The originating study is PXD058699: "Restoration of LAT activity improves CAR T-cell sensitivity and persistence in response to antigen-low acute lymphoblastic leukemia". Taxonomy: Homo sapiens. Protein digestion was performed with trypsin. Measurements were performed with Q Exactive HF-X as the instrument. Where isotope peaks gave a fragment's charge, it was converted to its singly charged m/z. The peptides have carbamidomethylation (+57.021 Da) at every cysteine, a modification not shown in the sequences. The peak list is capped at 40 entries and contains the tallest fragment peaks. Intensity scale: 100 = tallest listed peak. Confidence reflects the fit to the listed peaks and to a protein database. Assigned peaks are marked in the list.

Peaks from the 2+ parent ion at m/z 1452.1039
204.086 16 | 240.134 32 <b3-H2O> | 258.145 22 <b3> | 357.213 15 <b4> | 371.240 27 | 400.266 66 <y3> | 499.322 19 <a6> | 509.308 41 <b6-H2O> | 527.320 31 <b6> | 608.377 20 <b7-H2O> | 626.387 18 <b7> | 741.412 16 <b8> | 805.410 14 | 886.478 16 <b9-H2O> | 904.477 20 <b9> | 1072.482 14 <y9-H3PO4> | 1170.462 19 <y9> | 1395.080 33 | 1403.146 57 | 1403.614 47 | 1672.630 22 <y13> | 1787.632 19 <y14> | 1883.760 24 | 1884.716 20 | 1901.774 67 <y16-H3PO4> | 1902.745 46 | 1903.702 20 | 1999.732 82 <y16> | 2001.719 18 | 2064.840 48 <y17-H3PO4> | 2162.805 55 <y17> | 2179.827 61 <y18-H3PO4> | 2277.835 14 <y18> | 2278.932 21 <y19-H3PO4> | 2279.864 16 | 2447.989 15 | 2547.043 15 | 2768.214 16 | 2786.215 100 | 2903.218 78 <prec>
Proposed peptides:
#1 GSLVGLVDYPDDEEEDEEEESS[+79.9663]PRK (0.85)
Formula: C117H180N29O55P
Precursor mass error: +0.5 ppm
Bonds covered: 10 of 24